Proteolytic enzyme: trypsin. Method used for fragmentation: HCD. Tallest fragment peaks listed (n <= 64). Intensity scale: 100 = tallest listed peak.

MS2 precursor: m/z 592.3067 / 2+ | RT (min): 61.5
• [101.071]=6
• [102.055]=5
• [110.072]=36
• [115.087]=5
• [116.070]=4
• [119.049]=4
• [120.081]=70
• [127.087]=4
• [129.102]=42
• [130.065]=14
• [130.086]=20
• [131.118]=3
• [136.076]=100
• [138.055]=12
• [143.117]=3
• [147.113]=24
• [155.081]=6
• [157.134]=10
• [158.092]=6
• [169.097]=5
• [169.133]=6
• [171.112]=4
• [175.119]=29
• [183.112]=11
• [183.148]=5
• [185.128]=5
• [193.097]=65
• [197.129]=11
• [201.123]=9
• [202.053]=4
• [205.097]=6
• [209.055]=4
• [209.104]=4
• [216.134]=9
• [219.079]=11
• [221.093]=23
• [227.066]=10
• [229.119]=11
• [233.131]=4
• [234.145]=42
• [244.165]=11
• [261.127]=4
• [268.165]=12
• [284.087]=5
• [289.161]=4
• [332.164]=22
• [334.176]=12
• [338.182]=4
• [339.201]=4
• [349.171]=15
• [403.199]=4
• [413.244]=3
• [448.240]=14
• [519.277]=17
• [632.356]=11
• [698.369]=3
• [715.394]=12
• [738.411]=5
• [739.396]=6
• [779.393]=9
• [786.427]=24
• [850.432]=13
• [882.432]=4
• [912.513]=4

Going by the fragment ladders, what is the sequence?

For precursor m/z 592.3067 and charge 2+: neutral mass 1182.599 Da.

From the C-terminus, the y series, with water plus one proton (19.018) as its origin:
y1 147.113: +128.095 = K
y2 234.145: +87.032 = S
y3 349.171: +115.026 = D
y4 448.240: +99.069 = V
y5 519.277: +71.037 = A
y6 632.356: +113.079 = L/I
y7 779.393: +147.037 = M(+15.99)
y8 850.432: +71.039 = A
Beyond the last y ion, up to the whole peptide (MH+): 333.17 = a gap that this step does not resolve

The b ions, taken from the N-terminus, build up from a proton (1.007):
b2 221.093: +220.086 = a gap that fits G + Y (order open)
b3 334.176: +113.083 = L/I

Combined: (220.086 Da)LAM(+15.99)LAVDSK. These steps give only the mass of each gap. L stands for leucine or isoleucine, which have the same mass.

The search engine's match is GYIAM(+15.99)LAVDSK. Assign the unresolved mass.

- GY: calculated 220.085, observed 220.086
Total: 1182.595 Da calculated, 1182.599 Da from the precursor.

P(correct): 99%
Explained peaks: 129.102 (y1-H2O), 130.086 (y1-NH3), 136.076 (imm Y), 143.117 (AV-CO internal), 147.113 (y1), 157.134 (IA-CO internal), 171.112 (AV internal), 185.128 (IA internal), 193.097 (a2), 216.134 (y2-H2O), 219.079 (AM(+15.99) internal), 221.093 (b2), 233.131 (M(+15.99)L-CO internal), 234.145 (y2), 261.127 (M(+15.99)L internal), 332.164 (IAM(+15.99) internal), 334.176 (b3), 349.171 (y3), 403.199 (AM(+15.99)LA internal), 448.240 (y4), 519.277 (y5), 632.356 (y6), 715.394 (y7-CH4SO), 779.393 (y7), 850.432 (y8)